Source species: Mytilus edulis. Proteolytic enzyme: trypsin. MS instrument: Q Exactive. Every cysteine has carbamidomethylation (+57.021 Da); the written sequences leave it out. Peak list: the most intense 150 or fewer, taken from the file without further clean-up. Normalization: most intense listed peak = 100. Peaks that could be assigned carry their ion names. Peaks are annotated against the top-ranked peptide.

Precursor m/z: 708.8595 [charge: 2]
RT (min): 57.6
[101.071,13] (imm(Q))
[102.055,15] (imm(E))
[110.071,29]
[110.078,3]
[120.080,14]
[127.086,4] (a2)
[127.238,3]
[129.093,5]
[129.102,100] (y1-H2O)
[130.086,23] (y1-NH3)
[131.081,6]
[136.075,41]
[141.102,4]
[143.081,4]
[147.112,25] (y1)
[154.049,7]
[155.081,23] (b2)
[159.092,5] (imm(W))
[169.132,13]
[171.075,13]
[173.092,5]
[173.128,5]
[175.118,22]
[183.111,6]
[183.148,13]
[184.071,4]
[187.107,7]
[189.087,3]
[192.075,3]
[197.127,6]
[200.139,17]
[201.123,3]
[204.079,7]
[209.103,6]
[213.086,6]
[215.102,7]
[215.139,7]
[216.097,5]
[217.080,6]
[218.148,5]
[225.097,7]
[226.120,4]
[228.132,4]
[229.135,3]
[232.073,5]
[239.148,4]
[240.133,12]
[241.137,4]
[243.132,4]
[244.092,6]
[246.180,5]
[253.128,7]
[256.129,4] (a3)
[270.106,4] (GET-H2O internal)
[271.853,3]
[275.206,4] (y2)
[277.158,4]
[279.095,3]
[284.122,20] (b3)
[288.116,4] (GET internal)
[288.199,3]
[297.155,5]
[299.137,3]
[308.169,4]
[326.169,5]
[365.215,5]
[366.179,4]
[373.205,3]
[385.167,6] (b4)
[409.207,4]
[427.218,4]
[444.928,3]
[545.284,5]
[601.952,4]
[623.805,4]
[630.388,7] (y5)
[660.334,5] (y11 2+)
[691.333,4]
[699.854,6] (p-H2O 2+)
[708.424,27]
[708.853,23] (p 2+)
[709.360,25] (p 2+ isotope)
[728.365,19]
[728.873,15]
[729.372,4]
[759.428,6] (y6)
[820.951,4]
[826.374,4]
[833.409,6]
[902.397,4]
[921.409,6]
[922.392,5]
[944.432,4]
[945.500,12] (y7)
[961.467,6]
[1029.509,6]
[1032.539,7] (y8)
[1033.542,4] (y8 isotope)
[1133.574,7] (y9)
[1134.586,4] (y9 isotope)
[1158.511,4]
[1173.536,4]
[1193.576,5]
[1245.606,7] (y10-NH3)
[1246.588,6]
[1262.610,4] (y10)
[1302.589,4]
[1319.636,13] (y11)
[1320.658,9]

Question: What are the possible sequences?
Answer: PGETSWENIQKK (prob. 99%)

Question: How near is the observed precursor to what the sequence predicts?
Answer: The calculated m/z is 708.8595, so the error is 0.0 ppm.

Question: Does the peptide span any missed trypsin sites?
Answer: Yes; the enzyme missed 1, after K11.